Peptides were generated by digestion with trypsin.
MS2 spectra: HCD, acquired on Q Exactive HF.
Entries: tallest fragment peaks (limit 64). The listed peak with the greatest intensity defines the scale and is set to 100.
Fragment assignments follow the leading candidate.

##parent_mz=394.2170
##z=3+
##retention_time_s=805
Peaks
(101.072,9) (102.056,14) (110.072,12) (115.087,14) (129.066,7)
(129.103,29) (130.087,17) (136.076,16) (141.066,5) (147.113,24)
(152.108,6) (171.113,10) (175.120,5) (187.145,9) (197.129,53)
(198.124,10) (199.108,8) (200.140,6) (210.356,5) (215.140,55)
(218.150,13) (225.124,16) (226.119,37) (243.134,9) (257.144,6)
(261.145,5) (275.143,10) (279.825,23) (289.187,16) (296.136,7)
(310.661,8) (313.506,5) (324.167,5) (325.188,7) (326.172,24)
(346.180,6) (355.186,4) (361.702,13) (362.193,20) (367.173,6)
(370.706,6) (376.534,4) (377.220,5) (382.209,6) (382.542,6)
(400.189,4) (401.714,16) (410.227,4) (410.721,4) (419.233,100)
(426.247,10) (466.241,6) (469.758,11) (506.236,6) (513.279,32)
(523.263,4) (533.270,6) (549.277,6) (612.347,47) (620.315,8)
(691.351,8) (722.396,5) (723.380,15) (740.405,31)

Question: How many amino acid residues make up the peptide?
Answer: It has 11 residues.

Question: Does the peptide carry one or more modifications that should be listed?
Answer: No, there is none to report.

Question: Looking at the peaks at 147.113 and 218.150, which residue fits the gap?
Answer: The two peaks differ by 71.037; this matches alanine (A), residue mass 71.037.

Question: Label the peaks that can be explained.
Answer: 147.113 = y1+ +K, 218.150 = y2+ +A, 289.187 = y3+ +A, 426.247 = y4+ +H, 513.279 = y5+ +S, 257.144 = y5++, 612.347 = y6+ +V, 740.405 = y7+ +Q, 370.706 = y7++, 419.233 = y8++ +P, 279.825 = y8+++, 469.758 = y9++ +T, 313.506 = y9+++, 243.134 = b2+ +EL, 129.103 = y1-H2O+, 130.087 = y1-NH3+, 200.140 = y2-H2O+, 722.396 = y7-H2O+, 723.380 = y7-NH3+, 361.702 = y7-H2O++, 362.193 = y7-NH3++, 410.227 = y8-H2O++, 410.721 = y8-NH3++, 225.124 = b2-H2O+, 326.172 = b3-H2O+, 102.056 = a1+, 215.140 = a2+, 171.113 = int TP-CO, 198.124 = int PQ-CO, 199.108 = int TP, 226.119 = int PQ, 296.136 = int SHA, 324.167 = int VSH, 325.188 = int PQV, 367.173 = int SHAA, 549.277 = int PQVSH, 620.315 = int PQVSHA, 101.072 = imm. Q, 110.072 = imm. H

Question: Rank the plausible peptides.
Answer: ELTPQVSHAAK 99%